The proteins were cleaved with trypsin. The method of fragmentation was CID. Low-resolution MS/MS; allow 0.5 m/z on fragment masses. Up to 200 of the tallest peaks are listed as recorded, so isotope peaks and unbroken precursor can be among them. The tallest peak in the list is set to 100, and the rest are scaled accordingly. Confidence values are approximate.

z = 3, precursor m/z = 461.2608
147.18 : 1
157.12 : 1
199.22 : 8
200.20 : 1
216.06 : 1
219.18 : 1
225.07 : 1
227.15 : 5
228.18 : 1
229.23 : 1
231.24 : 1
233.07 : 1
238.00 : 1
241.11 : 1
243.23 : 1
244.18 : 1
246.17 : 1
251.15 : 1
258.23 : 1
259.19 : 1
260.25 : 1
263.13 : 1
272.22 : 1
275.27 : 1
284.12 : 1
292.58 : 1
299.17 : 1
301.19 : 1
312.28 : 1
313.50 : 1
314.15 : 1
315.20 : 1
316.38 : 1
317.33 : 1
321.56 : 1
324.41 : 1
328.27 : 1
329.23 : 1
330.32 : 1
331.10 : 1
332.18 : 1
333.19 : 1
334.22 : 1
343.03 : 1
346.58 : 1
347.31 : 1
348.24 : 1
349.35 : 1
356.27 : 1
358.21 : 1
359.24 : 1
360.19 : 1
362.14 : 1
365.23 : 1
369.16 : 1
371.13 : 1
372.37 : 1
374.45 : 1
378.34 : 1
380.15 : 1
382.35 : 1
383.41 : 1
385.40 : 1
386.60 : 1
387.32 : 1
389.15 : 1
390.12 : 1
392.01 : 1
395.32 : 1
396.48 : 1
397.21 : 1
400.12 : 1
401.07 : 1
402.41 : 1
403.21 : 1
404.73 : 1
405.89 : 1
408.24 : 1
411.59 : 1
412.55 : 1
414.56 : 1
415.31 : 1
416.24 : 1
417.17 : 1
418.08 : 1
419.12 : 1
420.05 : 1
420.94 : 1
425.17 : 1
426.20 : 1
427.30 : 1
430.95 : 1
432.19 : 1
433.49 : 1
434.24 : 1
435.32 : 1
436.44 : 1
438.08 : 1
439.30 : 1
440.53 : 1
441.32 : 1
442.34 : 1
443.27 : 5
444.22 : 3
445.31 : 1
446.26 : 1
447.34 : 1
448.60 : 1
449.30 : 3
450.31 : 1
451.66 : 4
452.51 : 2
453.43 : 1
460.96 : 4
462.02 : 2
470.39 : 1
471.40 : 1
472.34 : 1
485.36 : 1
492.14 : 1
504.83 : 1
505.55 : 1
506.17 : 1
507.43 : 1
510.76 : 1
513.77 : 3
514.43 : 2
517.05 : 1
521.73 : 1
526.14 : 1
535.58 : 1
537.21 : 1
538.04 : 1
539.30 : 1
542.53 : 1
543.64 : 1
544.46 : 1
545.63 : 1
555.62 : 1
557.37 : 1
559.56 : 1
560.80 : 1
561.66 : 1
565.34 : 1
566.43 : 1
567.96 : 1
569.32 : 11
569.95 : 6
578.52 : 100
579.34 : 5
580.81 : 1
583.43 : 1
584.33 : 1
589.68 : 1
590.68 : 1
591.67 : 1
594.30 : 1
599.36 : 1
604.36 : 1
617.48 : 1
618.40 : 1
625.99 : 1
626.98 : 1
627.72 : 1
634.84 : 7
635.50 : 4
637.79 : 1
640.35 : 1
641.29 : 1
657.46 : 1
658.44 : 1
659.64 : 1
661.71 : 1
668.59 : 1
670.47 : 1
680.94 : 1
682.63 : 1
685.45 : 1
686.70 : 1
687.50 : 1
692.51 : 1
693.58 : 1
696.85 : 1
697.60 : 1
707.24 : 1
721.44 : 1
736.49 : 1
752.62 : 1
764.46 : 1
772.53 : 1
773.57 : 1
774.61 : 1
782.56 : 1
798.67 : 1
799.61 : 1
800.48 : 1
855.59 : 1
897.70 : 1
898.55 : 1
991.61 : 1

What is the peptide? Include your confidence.
LIEEVTNLSVHK (confidence 99%)

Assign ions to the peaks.
199.22 a(2); 227.15 b(2); 449.30 y(8)^2; 513.77 y(9)^2; 569.32 y(10)-H2O^2; 578.52 y(10)^2; 634.84 y(11)^2

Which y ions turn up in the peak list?
y8, y9, y10 and y11.